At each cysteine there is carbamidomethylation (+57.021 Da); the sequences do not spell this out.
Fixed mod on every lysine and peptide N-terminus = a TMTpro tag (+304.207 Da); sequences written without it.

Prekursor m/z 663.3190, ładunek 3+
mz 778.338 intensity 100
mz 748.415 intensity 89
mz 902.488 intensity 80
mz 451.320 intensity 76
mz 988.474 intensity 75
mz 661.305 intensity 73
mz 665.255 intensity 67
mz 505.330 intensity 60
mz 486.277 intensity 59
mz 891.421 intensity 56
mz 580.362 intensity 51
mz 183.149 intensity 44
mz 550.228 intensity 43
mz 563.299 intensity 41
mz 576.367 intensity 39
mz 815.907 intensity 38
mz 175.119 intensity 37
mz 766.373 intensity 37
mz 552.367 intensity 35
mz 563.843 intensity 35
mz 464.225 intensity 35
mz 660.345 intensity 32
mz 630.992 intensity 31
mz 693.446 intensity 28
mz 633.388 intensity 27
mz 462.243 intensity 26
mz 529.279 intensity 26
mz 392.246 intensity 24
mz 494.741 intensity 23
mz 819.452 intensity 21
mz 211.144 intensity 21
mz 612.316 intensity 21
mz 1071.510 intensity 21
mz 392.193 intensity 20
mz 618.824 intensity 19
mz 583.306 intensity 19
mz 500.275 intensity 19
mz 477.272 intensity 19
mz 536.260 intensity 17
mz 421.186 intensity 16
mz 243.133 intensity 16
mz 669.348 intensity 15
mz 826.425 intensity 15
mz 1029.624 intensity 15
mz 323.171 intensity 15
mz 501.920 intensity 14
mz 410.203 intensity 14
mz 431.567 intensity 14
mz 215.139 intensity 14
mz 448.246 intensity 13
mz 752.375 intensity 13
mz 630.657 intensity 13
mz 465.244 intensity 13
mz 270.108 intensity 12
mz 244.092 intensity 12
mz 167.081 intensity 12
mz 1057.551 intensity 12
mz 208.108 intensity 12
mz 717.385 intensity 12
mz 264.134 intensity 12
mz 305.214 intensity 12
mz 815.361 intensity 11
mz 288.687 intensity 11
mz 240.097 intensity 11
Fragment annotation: 175.119 = y1 +R, 421.186 = y3 +MD, 550.228 = y4 +E, 665.255 = y5 +D, 778.338 = y6 +L, 891.421 = y7 +L, 988.474 = y8 +P, 494.741 = y8 2+, 392.246 = b1 +S, 505.330 = b2 +I, 576.367 = b3 +A, 633.388 = b4 +G, 748.415 = b5 +D, 819.452 = b6 +A, 1071.510 = y9-H3PO4, 536.260 = y9-H3PO4 2+, 902.488 = b7-H3PO4, 630.657 = precursor-H3PO4 3+, 183.149 = int. PL-CO, 211.144 = int. PL, 244.092 = int. AGD, 305.214 = cleaved tag
Putative IDs:
1) SIAGDAT(ph)PLLDEMDR - 99%
PTMs: phosphorylation on T7
Formula: C74[13C]7H136N19[15N]2O32PS
Calculated monoisotopic mass: 1986.9294 Da
Error: +2.9 ppm
Matched intensity: 47%
From protein: Transcription elongation factor SPT6 (SUPT6H, Q7KZ85)
Position in protein: 1712-1726
Protein's organism: Homo sapiens
Precursor neutral mass: 1986.935 Da
Specificity: one end was not made by the enzyme

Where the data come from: Sample from Homo sapiens. Experimental condition: extract: phosphopeptide enrichment (Fe-NTA). Enzyme: trypsin. MS instrument: Orbitrap Fusion Lumos | fragmentation: HCD.